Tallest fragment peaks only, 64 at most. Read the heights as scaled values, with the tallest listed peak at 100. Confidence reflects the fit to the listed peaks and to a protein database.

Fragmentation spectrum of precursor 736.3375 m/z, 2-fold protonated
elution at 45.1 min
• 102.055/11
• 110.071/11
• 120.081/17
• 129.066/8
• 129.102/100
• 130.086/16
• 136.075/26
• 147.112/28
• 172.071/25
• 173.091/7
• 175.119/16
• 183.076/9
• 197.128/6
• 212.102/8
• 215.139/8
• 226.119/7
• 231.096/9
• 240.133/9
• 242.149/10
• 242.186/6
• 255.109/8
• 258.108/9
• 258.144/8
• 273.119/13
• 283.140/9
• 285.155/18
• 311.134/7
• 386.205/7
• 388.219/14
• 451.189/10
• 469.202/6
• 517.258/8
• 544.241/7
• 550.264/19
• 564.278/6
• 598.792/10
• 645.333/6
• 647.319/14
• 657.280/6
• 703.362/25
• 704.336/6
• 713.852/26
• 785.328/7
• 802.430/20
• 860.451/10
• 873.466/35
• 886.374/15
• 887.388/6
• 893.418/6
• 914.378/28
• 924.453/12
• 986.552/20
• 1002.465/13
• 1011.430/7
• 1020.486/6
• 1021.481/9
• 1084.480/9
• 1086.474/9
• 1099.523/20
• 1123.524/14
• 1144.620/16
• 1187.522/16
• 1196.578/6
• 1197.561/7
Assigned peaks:
102.06  imm. E
129.10  y1-H2O
130.09  y1-NH3
136.08  imm. Y
147.11  y1
172.07  b2
285.16  b3
386.21  b4
544.24  y4
704.34  p-CH4SO++
1086.47  y9
1123.52  y10-CH4SO
1187.52  y10
What it could be:
  NGITADNIESM[+15.9949]YK, probable
Bonds covered: 5 of 12
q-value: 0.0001
Source protein: Large ribosomal subunit protein uL18 (A0A7M7GB40)
Location: 229-241
Precursor neutral mass: 1470.660 Da
Looks chimeric with: EAGAGTLAVSVEGPSK/2 at m/z 736.88, with b3 258.11, y4 388.22, y5 517.26, y7 703.36, y8 802.43, y9 873.47, y10 986.55, y12 1144.62

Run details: The sample is from Nasonia vitripennis. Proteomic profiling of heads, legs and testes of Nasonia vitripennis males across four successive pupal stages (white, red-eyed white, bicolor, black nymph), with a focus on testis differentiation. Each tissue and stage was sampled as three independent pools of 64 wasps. The digestion used trypsin. For these measurements the instrument was Q Exactive HF.